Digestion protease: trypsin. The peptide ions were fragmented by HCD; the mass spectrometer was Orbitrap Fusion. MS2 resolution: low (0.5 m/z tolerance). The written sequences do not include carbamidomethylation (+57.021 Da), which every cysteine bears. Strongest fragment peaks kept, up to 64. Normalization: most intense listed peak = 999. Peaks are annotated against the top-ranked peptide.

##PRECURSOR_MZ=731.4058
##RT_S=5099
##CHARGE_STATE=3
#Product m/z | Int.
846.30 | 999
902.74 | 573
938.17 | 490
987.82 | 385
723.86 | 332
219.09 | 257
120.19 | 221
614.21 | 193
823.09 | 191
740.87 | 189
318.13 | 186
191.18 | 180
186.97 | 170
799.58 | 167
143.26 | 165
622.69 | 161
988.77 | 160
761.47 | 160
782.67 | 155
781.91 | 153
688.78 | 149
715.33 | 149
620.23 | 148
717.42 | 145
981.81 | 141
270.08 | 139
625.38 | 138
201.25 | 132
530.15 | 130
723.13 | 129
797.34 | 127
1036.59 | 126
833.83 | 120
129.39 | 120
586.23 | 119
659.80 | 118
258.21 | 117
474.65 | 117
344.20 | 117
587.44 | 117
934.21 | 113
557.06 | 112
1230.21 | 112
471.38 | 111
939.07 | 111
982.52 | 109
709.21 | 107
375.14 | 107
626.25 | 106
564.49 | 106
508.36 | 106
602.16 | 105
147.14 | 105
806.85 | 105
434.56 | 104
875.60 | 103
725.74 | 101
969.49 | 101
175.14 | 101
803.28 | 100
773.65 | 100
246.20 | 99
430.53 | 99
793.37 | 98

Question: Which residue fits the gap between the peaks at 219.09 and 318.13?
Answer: The peaks are 99.04 apart, matching valine (V) with residue mass 99.07.

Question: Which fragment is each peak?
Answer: 175.14 y1, 191.18 a2, 201.25 b2-H2O, 219.09 b2, 318.13 b3, 725.74 precursor-H2O^3, 761.47 b8, 781.91 y14^2, 846.30 y16^2, 902.74 y17^2, 938.17 y18^2, 981.81 y9, 987.82 y19^2

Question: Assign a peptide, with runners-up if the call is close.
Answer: SMVALGAMLAHEIKNPLAGIR
Confidence: 0.99

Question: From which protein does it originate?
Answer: histidine kinase (KEC54_15790, A0AAX3W9I7), residues 139 to 159; number of other genes with the same peptide: 2.

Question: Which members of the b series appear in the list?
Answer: b2, b3 and b8.

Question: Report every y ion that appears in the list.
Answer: y1, y9, y14, y16, y17, y18 and y19.